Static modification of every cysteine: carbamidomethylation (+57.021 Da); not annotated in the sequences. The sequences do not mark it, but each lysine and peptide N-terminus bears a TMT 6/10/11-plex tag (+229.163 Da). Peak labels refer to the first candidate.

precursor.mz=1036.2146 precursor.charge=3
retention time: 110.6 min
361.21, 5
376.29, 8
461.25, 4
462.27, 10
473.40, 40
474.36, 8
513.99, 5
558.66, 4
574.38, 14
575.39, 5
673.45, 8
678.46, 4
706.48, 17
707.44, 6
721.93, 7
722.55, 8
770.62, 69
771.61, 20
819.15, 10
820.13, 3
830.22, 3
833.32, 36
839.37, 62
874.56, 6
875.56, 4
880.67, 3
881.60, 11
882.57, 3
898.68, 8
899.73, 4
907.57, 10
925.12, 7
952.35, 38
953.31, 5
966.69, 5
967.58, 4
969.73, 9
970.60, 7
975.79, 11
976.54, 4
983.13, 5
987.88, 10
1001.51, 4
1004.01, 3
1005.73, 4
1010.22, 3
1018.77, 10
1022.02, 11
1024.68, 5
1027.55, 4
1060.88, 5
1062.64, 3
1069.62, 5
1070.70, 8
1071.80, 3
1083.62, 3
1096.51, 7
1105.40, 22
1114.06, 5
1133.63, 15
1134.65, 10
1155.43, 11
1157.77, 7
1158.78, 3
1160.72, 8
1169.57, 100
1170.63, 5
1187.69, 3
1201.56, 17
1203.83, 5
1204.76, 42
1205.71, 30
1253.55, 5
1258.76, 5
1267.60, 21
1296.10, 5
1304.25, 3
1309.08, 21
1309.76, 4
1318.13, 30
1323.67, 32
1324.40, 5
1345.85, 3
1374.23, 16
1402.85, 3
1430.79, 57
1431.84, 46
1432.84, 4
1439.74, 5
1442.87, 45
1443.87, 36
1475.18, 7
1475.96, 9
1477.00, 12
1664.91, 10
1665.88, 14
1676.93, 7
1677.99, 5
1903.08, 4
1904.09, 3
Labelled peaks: {"361.21": "b1", "376.29": "y1", "462.27": "b2", "473.40": "y2", "474.36": "y2 M+1", "574.38": "y3", "575.39": "y3 M+1", "678.46": "a4", "706.48": "b4", "707.44": "b4 M+1", "721.93": "y12^2", "770.62": "y5", "771.61": "y5 M+1", "833.32": "b14^2", "839.37": "y14^2", "874.56": "b6", "875.56": "b6 M+1", "880.67": "y6-18", "881.60": "b15^2 or y6-17", "898.68": "y6", "899.73": "y6 M+1", "925.12": "b16^2", "952.35": "y16^2", "969.73": "y7", "975.79": "b17^2", "987.88": "y17^2", "1062.64": "b8", "1069.62": "b19^2", "1070.70": "y8", "1071.80": "y8 M+1", "1105.40": "b20^2", "1133.63": "b9", "1134.65": "b9 M+1", "1157.77": "y9", "1158.78": "y9 M+1", "1169.57": "b21^2", "1201.56": "y22^2", "1204.76": "b10", "1205.71": "b10 M+1", "1258.76": "y10", "1267.60": "b23^2", "1318.13": "b24^2", "1323.67": "y24^2", "1345.85": "y11", "1430.79": "b12", "1431.84": "b12 M+1", "1442.87": "y12", "1443.87": "y12 M+1", "1664.91": "b14", "1676.93": "y14", "1677.99": "y14 M+1", "1903.08": "y16", "1904.09": "y16 M+1"}
Likeliest peptide: MTPFPATSAAPEPHPSTSTAQPVTPK
Match confidence: very strong, 99%
Mods: only the fixed ones
Chemical formula: C133[13C]8H222N32[15N]2O42S
Calculated mass: 3105.6211 Da
Precursor mass error: +0.3 ppm
Explained intensity: 77%
Measured neutral mass: 3105.622 Da

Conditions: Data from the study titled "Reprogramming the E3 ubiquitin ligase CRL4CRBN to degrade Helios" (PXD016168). Sampled organism(s): Homo sapiens. Recorded for this sample: run type: fraction series; strain: Jurkat; material: cells; health: T-cell acute lymphoblastic leukemia cell line; time: 4 hours; tmt channels: vehicle (DMSO) x3, ALV1 1 µM, ALV2 1 µM; fraction: 21. The proteins were cleaved with trypsin. Instrument: Orbitrap Fusion Lumos, CID. Fragments were measured at unit resolution, so match them within 0.5 m/z.